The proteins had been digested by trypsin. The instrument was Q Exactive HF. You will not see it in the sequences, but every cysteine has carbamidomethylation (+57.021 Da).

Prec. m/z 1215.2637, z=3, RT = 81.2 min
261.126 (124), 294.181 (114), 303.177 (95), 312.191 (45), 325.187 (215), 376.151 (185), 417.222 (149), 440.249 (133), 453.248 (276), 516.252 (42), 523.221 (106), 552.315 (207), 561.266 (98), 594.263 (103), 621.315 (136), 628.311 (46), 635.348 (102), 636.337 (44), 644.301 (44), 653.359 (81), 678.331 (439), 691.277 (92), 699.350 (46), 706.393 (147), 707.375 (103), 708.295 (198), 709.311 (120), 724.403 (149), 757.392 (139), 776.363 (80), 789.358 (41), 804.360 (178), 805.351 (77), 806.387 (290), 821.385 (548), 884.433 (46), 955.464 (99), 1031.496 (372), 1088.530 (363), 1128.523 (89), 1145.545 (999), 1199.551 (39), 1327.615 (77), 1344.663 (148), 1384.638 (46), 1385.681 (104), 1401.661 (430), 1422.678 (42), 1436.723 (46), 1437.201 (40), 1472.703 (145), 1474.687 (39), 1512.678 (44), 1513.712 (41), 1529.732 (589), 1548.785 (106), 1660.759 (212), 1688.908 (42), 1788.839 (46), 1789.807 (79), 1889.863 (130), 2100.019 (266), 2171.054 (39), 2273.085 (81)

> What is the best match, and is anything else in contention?
M[+15.9949]LDFANIPNLQVTAPITQMGAGQAGGPQQGGFNQR
Certainty: 99%

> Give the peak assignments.
b2 261.126; int. PIT-H2O 294.181; y2 303.177; int. PIT 312.191; int. NIP 325.187; b3 376.151; y3 417.222; int. PITQ 440.249; int. PNLQ 453.248; y9 2+ 516.252; b4 523.221; int. PNLQV 552.315; b5 594.263; y5 621.315; int. PITQMG 628.311; b6-CH4SO 644.301; int. PNLQVT 653.359; y6 678.331; b6-NH3 691.277; b6 708.295; b7-CH4SO 757.392; y7-NH3 789.358; b7-NH3 804.360; y7 806.387; b7 821.385; y9 1031.496; y10 1088.530; b10-NH3 1128.523; b10 1145.545; y12-NH3 1199.551; y13-NH3 1327.615; y13 1344.663; y14-NH3 1384.638; y14 1401.661; y15 1472.703; y16-NH3 1512.678; y16 1529.732; y17 1660.759; y18 1788.839; y19 1889.863; y21 2100.019; y22 2171.054

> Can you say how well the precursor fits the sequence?
The theoretical value, m/z 1215.2630, yields a relative error of +0.6 ppm.

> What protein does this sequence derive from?
Small ribosomal subunit protein eS17 (DPMN_113043, A0A9D4QQB1), residues 109 to 143.

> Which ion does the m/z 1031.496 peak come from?
Identity of m/z 1031.496: y9 - the last 9 residues (PQQGGFNQR), charge 1+.